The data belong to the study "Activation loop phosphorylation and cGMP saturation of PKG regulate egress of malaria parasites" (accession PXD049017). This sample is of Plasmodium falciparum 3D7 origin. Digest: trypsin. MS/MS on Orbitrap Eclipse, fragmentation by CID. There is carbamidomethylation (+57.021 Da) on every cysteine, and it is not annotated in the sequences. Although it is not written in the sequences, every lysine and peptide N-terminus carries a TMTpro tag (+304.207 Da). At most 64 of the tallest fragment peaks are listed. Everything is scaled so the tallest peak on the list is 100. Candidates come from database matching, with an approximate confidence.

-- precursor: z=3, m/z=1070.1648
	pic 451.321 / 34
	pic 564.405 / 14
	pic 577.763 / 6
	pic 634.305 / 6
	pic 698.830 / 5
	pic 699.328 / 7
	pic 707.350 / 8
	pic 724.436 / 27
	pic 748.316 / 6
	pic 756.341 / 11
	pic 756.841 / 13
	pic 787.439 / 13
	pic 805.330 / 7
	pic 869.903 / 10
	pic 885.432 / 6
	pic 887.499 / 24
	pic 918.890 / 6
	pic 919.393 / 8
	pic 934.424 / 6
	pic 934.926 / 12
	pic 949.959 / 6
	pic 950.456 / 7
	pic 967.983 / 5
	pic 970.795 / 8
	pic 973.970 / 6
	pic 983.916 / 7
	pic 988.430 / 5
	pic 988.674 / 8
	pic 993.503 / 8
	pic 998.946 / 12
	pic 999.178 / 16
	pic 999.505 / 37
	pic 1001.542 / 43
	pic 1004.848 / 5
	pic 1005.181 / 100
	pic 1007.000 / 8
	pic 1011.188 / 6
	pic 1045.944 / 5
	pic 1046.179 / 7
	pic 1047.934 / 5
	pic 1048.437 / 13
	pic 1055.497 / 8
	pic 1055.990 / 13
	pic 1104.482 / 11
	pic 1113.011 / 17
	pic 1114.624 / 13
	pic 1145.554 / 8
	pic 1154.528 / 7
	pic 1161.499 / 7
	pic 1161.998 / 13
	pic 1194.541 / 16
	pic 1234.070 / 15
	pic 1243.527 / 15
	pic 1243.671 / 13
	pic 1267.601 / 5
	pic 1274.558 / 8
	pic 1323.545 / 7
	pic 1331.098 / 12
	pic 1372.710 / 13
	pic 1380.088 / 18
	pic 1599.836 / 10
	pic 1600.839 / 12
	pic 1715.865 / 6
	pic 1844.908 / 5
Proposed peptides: {"ERQS(ph)GET(ph)LEDNIEEINYCIK": "near certain, 99%"}
Modified residues: phosphorylation on S4 and phosphorylation on T7 | Formula: C117[13C]14H214N30[15N]4O52P2S | Share of listed intensity explained: 49% | Bonds covered: 9 of 19 | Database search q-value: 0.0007 | Protein: Uncharacterized protein (PF3D7_1016000, Q8IJN6) | Organism: Plasmodium falciparum
Peak identities: y1 451.32; y2 564.41; y3 724.44; y4 887.50; y5 1001.54; y6 1114.62; y7 1243.67; y8 1372.71; y10 1599.84; b10^2+ 805.33; b12^2+ 918.89; b14^2+ 1047.93; b15^2+ 1104.48; b16^2+ 1161.50; b4-H3PO4 787.44; b7-H3PO4 1154.53; b7-H3PO4^2+ 577.76; b8-H3PO4 1267.60; b8-H3PO4^2+ 634.31; b9-H3PO4^2+ 698.83; b10-H3PO4^2+ 756.34; b12-H3PO4^2+ 869.90; b13-H3PO4^2+ 934.42; b14-H3PO4^2+ 998.95; b15-H3PO4^2+ 1055.50; b9-H3PO4^2+ M+1 699.33; b10-H3PO4^2+ M+1 756.84; b12^2+ M+1 919.39; b13-H3PO4^2+ M+1 934.93; b15-H3PO4^2+ M+1 1055.99; b16^2+ M+1 1162.00; y10 M+1 1600.84